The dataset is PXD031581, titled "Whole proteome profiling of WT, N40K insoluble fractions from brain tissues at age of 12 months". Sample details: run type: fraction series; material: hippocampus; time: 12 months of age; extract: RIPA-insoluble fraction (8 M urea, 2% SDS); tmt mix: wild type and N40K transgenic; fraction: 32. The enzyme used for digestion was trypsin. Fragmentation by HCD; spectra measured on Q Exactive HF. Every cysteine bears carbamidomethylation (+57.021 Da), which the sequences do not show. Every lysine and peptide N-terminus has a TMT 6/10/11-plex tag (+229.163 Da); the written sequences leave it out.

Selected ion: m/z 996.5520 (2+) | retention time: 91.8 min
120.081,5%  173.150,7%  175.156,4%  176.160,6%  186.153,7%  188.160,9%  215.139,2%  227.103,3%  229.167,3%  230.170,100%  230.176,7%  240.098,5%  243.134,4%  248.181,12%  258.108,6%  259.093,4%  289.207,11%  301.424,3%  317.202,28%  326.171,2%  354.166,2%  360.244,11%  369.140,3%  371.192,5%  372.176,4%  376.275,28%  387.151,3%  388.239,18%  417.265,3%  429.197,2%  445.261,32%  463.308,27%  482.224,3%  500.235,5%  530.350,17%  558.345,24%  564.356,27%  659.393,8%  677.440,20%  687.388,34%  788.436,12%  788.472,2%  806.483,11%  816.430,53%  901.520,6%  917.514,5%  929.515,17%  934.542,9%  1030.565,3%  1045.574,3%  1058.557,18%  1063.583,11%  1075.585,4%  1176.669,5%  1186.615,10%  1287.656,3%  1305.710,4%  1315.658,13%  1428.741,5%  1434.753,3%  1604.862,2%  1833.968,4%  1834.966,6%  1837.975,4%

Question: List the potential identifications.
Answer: SAGLEEIEQELTSK, 99%

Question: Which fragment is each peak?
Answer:
215.139: int LT
230.170: whole tag
240.098: int EQ-H2O
243.134: int LE
258.108: int EQ
259.093: int EE
289.207: a1
317.202: b1
354.166: int LEE-H2O
360.244: a2
369.140: int EQE-H2O
371.192: int IEQ
372.176: int LEE
376.275: y1
387.151: int EQE
388.239: b2
417.265: a3
429.197: int GLEE
445.261: b3
463.308: y2
500.235: int EIEQ
530.350: a4
558.345: b4
564.356: y3
659.393: a5
677.440: y4
687.388: b5
788.436: a6
788.472: y5-H2O
806.483: y5
816.430: b6
901.520: a7
917.514: y6-NH3
929.515: b7
934.542: y6
1030.565: a8
1045.574: y7-H2O
1058.557: b8
1063.583: y7
1176.669: y8
1186.615: b9
1287.656: a10
1305.710: y9
1315.658: b10
1428.741: b11
1434.753: y10
1604.862: y12

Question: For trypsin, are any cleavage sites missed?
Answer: Missed sites: 0.

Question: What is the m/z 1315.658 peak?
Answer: That's b10 at m/z 1315.658, in other words the first 10 residues (SAGLEEIEQE), charge 1+.